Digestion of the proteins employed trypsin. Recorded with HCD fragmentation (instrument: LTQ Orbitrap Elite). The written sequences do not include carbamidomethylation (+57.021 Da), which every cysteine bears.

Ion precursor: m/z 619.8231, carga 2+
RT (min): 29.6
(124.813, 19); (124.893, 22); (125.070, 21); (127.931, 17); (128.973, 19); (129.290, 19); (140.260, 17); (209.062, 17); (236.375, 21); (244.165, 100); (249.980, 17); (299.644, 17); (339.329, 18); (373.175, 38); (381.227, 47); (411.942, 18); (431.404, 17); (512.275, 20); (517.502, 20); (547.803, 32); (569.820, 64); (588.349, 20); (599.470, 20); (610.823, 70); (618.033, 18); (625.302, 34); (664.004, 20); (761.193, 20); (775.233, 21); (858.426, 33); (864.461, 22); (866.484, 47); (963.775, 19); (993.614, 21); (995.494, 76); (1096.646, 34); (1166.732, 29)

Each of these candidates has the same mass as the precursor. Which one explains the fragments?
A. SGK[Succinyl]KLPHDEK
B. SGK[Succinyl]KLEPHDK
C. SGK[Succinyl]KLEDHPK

Select C (SGK[Succinyl]KLEDHPK). b and y ions matched in the spectrum: 4 for A, 4 for B and 8 for C.

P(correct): 99%
What each peak is: y2 244.165, b8 995.494, precursor-H2O++ 610.823, y7 866.484, y3 381.227, b3 373.175, y5 625.302, b7 858.426, y8++ 547.803